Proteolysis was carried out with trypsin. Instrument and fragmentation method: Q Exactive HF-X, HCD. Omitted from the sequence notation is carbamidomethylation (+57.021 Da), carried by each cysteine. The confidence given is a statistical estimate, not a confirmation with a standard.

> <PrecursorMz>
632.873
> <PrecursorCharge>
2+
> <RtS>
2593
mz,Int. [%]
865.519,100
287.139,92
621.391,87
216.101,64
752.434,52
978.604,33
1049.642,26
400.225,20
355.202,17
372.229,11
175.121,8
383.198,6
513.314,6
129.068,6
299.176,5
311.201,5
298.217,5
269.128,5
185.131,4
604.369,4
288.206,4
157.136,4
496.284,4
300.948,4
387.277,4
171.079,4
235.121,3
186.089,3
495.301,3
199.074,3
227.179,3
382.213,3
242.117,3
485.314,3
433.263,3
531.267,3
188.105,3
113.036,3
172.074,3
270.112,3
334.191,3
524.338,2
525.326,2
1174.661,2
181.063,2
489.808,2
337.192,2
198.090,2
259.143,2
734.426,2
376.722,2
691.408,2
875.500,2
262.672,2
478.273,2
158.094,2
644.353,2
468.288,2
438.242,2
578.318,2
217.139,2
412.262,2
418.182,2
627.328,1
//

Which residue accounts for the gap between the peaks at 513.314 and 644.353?
Observed 131.039, residue mass 131.040, matched to methionine (M).

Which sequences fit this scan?
#1 TNAILMPHVIR (firm, 99%)

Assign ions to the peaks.
* 175.121 = y1+ +R
* 288.206 = y2+ +I
* 387.277 = y3+ +V
* 524.338 = y4+ +H
* 621.391 = y5+ +P
* 311.201 = y5++
* 752.434 = y6+ +M
* 376.722 = y6++
* 865.519 = y7+ +L
* 433.263 = y7++
* 978.604 = y8+ +I
* 489.808 = y8++
* 1049.642 = y9+ +A
* 525.326 = y9++
* 216.101 = b2+ +TN
* 287.139 = b3+ +A
* 400.225 = b4+ +I
* 513.314 = b5+ +L
* 644.353 = b6+ +M
* 158.094 = y1-NH3+
* 604.369 = y5-NH3+
* 198.090 = b2-H2O+
* 199.074 = b2-NH3+
* 269.128 = b3-H2O+
* 270.112 = b3-NH3+
* 382.213 = b4-H2O+
* 383.198 = b4-NH3+
* 495.301 = b5-H2O+
* 496.284 = b5-NH3+
* 627.328 = b6-NH3+
* 188.105 = a2+
* 259.143 = a3+
* 372.229 = a4+
* 485.314 = a5+
* 157.136 = int AI-CO
* 185.131 = int AI
* 186.089 = int NA
* 227.179 = int IL
* 235.121 = int PH
* 298.217 = int AIL
* 299.176 = int NAI
* 334.191 = int PHV
* 412.262 = int NAIL